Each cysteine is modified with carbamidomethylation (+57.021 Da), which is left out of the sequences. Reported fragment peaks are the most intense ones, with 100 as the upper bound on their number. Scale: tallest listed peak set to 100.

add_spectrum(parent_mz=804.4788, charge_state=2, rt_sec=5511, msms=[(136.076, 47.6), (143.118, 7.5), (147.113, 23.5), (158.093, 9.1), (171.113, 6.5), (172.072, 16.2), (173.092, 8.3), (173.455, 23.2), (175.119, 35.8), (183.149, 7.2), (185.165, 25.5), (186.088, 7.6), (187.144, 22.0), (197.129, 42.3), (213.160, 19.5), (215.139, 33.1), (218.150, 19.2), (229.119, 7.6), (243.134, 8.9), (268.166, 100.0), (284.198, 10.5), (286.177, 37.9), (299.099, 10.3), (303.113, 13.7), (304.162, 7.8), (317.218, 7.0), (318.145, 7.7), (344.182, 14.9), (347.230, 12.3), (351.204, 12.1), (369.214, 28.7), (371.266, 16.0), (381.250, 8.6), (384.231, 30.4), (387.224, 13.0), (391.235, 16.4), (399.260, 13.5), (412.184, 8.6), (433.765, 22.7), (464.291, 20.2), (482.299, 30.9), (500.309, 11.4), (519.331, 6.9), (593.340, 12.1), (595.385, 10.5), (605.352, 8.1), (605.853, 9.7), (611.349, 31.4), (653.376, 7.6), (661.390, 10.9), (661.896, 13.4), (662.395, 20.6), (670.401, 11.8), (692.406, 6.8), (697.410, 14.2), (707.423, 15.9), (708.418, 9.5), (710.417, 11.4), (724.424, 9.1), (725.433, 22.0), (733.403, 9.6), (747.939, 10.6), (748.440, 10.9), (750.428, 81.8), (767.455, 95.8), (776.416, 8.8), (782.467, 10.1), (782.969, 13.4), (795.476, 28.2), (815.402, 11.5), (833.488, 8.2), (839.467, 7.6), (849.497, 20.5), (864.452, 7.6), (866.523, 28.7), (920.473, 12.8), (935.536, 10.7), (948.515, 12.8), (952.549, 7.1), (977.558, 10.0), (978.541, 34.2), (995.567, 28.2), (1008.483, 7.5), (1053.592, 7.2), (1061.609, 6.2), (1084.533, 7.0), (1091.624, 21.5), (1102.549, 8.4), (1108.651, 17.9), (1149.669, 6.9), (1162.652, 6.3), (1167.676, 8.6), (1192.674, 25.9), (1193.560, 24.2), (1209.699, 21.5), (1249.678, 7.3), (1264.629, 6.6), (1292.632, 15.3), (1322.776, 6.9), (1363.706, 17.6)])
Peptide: LTALTIEVPPLRER (confidence 0.99)
Modified residues: none
Monoisotopic mass: 1606.9406 Da
Explained intensity: 58%
Backbone bonds with an ion: 11 of 13
Protein: Sigma-54 interaction domain protein (atoC, D5RBS7)
Residues: 303-316
Neutral mass: 1606.943 Da
Ion assignments: b3-H2O 268.166, y6 767.455, y6-NH3 750.428, b2-H2O 197.129, b3 286.177, y1 175.119, y8-NH3 978.541, b2 215.139, b5-H2O 482.299, y7 866.523, precursor-H2O^2+ 795.476, y8 995.567, y10-NH3 1192.674, y7^2+ 433.765, a2 187.144, y9-NH3 1091.624, y10 1209.699, y11^2+ 13C 662.395, y7-NH3 849.497, y9 1108.651, a4 371.266, TIE internal 344.182, y12^2+ 697.410, b4 399.260, y11^2+ 661.896, TALT internal 387.224, PPLRE internal 593.340, y5 670.401, b5 500.309, y13^2+ 13C 748.440, y13^2+ 747.939, b6-H2O 595.385, y8-H2O 977.558, y10^2+ 13C 605.853, b13-H2O^2+ 708.418, b7-H2O 724.424, y1-NH3 158.093, IE internal 243.134, b4-H2O 381.250, TA internal 173.092, y10^2+ 605.352, y2 304.162, y5-NH3 653.376, EV internal 229.119, y11 1322.776

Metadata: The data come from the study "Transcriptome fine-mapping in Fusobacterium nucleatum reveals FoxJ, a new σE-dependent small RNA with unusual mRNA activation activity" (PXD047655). Sample: Fusobacterium nucleatum subsp. nucleatum ATCC 23726. The study maps transcript 5' and 3' ends in Fusobacterium nucleatum and characterises FoxJ, a sigma E-dependent small RNA. Proteomics compared cells overexpressing FoxJ from a plasmid with empty-plasmid controls, by analysis of an excised SDS gel band and by label-free total proteome analysis. Sample conditions: strain: ATCC 23726; material: cells; genome: NZ_CP028109.1. The peptides come from proteins digested with trypsin. Recorded with HCD fragmentation (instrument: Orbitrap Fusion).